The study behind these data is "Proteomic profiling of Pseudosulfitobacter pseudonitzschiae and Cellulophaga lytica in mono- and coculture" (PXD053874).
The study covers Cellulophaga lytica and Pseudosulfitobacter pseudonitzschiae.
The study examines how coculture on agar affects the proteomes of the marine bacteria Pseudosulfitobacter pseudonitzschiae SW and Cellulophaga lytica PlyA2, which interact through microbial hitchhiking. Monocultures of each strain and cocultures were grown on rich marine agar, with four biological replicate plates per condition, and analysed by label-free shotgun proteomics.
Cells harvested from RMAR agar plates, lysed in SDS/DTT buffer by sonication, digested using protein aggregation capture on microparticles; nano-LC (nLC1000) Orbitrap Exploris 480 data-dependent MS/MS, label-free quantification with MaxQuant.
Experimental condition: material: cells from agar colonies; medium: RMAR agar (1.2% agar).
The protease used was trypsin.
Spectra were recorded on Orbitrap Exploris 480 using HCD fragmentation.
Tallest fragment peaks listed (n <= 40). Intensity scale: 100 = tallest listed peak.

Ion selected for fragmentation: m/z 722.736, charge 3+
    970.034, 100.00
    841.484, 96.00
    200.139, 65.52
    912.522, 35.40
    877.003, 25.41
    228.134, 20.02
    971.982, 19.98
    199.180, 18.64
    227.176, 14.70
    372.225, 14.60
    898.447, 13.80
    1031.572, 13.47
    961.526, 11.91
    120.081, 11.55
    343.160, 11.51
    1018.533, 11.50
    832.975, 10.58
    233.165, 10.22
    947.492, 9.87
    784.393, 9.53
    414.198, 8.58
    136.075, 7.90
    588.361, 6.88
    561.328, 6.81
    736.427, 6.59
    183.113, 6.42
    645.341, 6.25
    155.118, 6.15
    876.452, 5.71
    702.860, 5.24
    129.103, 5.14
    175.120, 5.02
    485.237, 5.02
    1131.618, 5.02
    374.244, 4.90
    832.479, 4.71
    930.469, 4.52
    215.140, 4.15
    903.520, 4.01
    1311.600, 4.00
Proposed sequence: NIDAAPLLENVLSLDEKRR
ID confidence: probable
Molecular formula: C93H160N28O31; Theoretical neutral mass: 2165.1804 Da; Taxon: Cellulophaga lytica; Precursor neutral mass: 2165.186 Da
Peaks accounted for: 175.120 y1, 200.139 a2, 228.134 b2, 343.160 b3, 414.198 b4, 485.237 b5, 588.361 y4, 832.479 y14-H2O++, 832.975 y14-NH3++, 841.484 y14++, 877.003 y15++, 903.520 y16-H2O++, 912.522 y16++, 961.526 y17-NH3++, 970.034 y17++
Looks chimeric with: LLFIDYDGTLAAFKNDPQK/3 at m/z 723.71, with 227.176 b2, 372.225 y3, 374.244 b3, 947.492 y8, 1018.533 y9, 1131.618 y10